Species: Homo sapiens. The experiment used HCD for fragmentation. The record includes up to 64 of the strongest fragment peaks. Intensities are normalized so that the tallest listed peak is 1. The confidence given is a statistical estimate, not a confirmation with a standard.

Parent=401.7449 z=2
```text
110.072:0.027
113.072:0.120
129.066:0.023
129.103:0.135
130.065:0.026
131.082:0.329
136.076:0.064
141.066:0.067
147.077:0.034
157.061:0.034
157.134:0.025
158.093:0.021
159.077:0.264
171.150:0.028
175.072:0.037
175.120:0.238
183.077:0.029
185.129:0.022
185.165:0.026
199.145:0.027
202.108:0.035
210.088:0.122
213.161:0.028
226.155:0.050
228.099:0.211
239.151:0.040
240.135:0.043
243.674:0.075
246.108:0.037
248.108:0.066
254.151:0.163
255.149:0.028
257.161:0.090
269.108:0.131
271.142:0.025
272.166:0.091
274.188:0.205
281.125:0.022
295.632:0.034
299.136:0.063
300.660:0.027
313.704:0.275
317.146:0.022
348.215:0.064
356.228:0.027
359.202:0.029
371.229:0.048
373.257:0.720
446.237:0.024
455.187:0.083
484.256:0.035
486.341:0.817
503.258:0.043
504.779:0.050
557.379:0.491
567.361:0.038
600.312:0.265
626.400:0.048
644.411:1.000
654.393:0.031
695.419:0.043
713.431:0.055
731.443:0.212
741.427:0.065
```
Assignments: [(131.082, "a2"), (141.066, "b2-H2O"), (147.077, "internal SS-CO"), (157.061, "internal SS-H2O"), (157.134, "internal AL-CO"), (158.093, "y1-NH3"), (159.077, "b2"), (171.150, "internal VV-CO"), (175.072, "internal SS"), (175.120, "y1"), (185.129, "internal AL"), (185.165, "internal LV-CO"), (199.145, "internal VV"), (213.161, "internal LV"), (228.099, "b3-H2O"), (243.674, "y4(2+)"), (246.108, "b3"), (257.161, "y2-NH3"), (274.188, "y2"), (299.136, "b4-H2O"), (313.704, "y6-H2O(2+)"), (317.146, "b4"), (356.228, "y3-NH3"), (371.229, "internal SALV"), (373.257, "y3"), (486.341, "y4"), (557.379, "y5"), (626.400, "y6-H2O"), (644.411, "y6"), (713.431, "y7-H2O"), (731.443, "y7")]
Putative IDs: {"ASSALVVR": "very strong"}
PTMs: none | Elemental formula: C34H63N11O11 | Theoretical neutral mass: 801.4709 Da | Share of listed intensity explained: 73% | Cleavages seen: 7 of 7 | From protein: Amine oxidase [copper-containing] 2 (AOC2, O75106) | Protein positions: 450-457 | Measured neutral mass: 801.475 Da | Order not fixed by the main ion series: none